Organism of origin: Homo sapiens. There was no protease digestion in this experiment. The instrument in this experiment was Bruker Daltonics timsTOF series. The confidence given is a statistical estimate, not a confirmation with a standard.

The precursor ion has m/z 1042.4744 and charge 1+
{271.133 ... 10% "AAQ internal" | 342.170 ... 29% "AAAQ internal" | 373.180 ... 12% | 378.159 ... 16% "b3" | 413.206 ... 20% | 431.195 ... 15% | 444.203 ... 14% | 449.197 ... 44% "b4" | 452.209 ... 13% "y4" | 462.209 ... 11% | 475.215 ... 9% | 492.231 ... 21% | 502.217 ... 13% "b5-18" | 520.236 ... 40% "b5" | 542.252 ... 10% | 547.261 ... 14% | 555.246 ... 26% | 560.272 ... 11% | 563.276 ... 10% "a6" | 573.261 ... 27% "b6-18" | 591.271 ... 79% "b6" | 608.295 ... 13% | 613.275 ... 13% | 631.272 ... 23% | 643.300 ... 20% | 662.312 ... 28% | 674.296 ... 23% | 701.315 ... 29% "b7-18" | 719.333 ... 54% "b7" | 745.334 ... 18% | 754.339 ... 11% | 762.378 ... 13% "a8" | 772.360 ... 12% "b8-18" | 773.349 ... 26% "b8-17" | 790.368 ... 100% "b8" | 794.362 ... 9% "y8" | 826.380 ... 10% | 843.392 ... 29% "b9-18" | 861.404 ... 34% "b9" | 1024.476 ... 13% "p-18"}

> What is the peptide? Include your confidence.
FTEAAAQAAY - very strong, 99%

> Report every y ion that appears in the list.
y4 and y8.

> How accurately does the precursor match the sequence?
Against the calculated m/z of 1042.4840, the error is -9.2 ppm.